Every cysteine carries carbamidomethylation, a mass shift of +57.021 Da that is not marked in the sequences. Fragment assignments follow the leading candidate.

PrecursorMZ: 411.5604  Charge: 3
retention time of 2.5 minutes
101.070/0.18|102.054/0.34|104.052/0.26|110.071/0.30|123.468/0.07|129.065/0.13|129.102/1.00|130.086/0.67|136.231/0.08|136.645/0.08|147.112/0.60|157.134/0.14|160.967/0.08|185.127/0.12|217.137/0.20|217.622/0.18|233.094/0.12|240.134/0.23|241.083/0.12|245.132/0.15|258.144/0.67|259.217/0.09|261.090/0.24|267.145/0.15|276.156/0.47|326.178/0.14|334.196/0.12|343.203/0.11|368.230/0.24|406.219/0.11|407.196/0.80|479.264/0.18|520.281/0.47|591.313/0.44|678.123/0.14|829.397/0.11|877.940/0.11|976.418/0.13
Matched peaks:
immonium Q	101.070
immonium E	102.054
immonium M	104.052
b2 2+	129.102
y1-NH3	130.086
y1	147.112
internal AL-CO	157.134
internal AL	185.127
internal LM-CO	217.137
internal ME-CO	233.094
internal LM	245.132
y2-H2O	258.144
internal ME	261.090
y2	276.156
b3-NH3	368.230
y3	407.196
b8 2+	479.264
y4	520.281
y5	591.313
Call: KKQEQALMEK
Confidence: 0.99
Other possibilities: nothing close
Formula: C52H93N15O17S; Theoretical neutral mass: 1231.6595 Da; Mass error: -0.1 ppm; Matched intensity: 75%; Cleavages seen: 6 of 9

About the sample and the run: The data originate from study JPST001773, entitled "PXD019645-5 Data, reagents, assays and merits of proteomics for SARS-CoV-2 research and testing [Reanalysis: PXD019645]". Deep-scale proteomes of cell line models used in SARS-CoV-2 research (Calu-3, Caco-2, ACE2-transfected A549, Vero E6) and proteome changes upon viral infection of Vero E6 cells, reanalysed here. Protease used: trypsin. The mass spectrometer used for acquisition was Orbitrap Fusion Lumos.